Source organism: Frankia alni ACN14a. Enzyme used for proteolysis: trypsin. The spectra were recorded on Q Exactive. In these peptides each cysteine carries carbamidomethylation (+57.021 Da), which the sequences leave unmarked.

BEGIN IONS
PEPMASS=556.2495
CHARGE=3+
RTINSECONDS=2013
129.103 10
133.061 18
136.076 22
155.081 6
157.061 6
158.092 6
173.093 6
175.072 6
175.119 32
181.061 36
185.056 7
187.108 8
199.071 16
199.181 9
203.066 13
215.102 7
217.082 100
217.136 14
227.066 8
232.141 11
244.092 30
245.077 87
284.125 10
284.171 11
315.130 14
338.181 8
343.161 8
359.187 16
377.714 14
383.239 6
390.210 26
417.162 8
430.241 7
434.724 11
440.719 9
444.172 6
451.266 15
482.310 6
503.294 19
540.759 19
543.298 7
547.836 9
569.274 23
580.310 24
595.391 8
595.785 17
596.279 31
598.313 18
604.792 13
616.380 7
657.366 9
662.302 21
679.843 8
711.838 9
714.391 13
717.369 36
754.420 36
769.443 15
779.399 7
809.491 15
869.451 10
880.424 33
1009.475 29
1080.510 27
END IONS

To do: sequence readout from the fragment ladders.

Taking the precursor at m/z 556.2495 with its charge of 3+, we get a neutral mass of 1665.727 Da.

y series, read from the C-terminus, beginning at water plus a proton (19.018):
y1 175.119: +156.101 = R
y2 338.181: +163.062 = Y
y3 451.266: +113.085 = L/I
y4 580.310: +129.044 = E
y5 717.369: +137.059 = H
y6 880.424: +163.055 = Y
y7 1009.475: +129.051 = E
y8 1080.510: +71.035 = A
Between the last y ion and the whole peptide (MH+): 586.22 = an unresolved gap

Sequence with mass gaps: (586.22 Da)AEYHELYR. Leu and Ile weigh the same, so both are written L.

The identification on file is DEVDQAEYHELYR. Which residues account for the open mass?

The gap of 586.22 is DEVDQ, calculated 586.223.
The whole peptide comes to 1665.727 Da, against 1665.727 measured.

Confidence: very high
Ions assigned: 136.076 [imm Y]; 158.092 [y1-NH3+]; 175.119 [y1+]; 187.108 [int. VD-CO]; 215.102 [int. VD]; 217.082 [a2+]; 227.066 [b2-H2O+]; 244.092 [int. DQ]; 245.077 [b2+]; 315.130 [int. DQA]; 338.181 [y2+]; 343.161 [int. VDQ]; 359.187 [y5++]; 440.719 [y6++]; 444.172 [int. DQAE]; 451.266 [y3+]; 540.759 [y8++]; 580.310 [y4+]; 595.785 [y9-H2O++]; 596.279 [y9-NH3++]; 604.792 [y9++]; 662.302 [y10++]; 711.838 [y11++]; 717.369 [y5+]; 880.424 [y6+]; 1009.475 [y7+]; 1080.510 [y8+]
Further peaks fit a co-eluting peptide: DSVDVLVVHK, charge 2, m/z 555.81; its peaks: 203.066 [b2+]; 284.171 [y2+]; 383.239 [y3+]; 417.162 [b4+]; 482.310 [y4+]; 595.391 [y5+]; 809.491 [y7+]